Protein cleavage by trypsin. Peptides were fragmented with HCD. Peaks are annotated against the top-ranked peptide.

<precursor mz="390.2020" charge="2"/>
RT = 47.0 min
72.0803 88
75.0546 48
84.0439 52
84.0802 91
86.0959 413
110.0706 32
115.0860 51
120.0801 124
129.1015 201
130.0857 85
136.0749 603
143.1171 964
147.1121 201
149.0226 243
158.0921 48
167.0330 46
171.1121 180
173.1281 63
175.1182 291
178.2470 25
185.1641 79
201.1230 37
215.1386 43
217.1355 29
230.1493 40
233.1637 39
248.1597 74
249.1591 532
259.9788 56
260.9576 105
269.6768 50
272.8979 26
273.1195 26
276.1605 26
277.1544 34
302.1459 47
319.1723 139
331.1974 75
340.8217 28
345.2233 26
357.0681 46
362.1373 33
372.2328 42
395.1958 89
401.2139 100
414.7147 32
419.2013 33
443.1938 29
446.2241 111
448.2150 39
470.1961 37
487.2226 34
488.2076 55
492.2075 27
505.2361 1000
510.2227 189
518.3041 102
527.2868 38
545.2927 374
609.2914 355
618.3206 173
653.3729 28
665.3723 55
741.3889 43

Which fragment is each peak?
y1 147.1121, y2 248.1597, y3 395.1958, y4 510.2227, y5 609.2914, b2 171.1121, y1-H2O 129.1015, y1-NH3 130.0857, y2-H2O 230.1493, y3-CH4SO 331.1974, y4-CH4SO 446.2241, y4-H2O 492.2075, y5-CH4SO 545.2927, a2 143.1171, VDM(ox) internal 362.1373, imm V 72.0803, imm K-NH3 84.0802, imm L/I 86.0959

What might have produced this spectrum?
GIVDM(ox)TK
P(correct): 99%

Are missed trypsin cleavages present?
None.

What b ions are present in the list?
b2.

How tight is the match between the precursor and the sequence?
The calculated m/z comes out at 390.2020, for an error of -0.1 ppm.